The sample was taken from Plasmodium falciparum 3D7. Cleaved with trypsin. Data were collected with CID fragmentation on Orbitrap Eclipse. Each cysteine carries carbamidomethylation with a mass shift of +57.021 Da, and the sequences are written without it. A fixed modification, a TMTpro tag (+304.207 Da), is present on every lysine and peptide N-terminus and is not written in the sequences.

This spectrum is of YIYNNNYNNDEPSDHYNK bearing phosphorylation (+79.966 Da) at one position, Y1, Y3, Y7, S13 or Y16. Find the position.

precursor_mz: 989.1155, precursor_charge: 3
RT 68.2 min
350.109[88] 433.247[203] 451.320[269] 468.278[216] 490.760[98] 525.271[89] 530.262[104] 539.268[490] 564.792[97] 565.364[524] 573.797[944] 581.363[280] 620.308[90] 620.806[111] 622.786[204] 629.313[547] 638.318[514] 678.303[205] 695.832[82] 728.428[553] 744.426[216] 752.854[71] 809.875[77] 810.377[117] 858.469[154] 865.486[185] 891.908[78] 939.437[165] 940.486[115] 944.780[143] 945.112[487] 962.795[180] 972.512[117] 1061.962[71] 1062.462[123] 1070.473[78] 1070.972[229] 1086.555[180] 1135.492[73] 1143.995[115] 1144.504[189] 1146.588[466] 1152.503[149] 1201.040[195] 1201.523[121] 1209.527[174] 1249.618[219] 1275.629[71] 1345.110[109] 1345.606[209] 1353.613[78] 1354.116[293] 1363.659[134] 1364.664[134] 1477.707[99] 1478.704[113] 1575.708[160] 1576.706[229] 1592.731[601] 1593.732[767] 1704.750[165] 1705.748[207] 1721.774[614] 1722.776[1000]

It sits on S13: YIYNNNYNNDEPS(+79.97)DHYNK. The assignment to S13 agrees with y4(2+) at 433.247, y3 at 728.428 and y4 at 865.486, while the assignment to Y16 does not. The assignment to S13 agrees with b7 at 1249.618, b10 at 1592.731 and b11 at 1721.774, while the assignment to Y7 does not. Judged by b7 at 1249.618, b10 at 1592.731 and b11 at 1721.774, the fit is to S13 and not to Y3.

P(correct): 0.99
Ions assigned: y4(2+) at 433.247, y1 at 451.320, b1 at 468.278, y5(2+) at 490.760, y6-98(2+) at 525.271, y2 at 565.364, y7-98(2+) at 573.797, b2 at 581.363, y7(2+) at 622.786, y8-98(2+) at 638.318, y8-18(2+) at 678.303, y9-98(2+) at 695.832, y3 at 728.428, b3 at 744.426, y10-98(2+) at 752.854, y11-98(2+) at 809.875, y11-98(2+)+i at 810.377, b4 at 858.469, y4 at 865.486, b5 at 972.512, y15-98(2+) at 1062.462, b15-98(2+) at 1070.473, b6 at 1086.555, y16-98(2+) at 1143.995, y16-98(2+)+i at 1144.504, y7-98 at 1146.588, b7 at 1249.618, y8-98 at 1275.629, b8 at 1363.659, b8+i at 1364.664, b9 at 1477.707, b9+i at 1478.704, b10-17 at 1575.708, b10-17+i at 1576.706, b10 at 1592.731, b10+i at 1593.732, b11-17 at 1704.750, b11-17+i at 1705.748, b11 at 1721.774, b11+i at 1722.776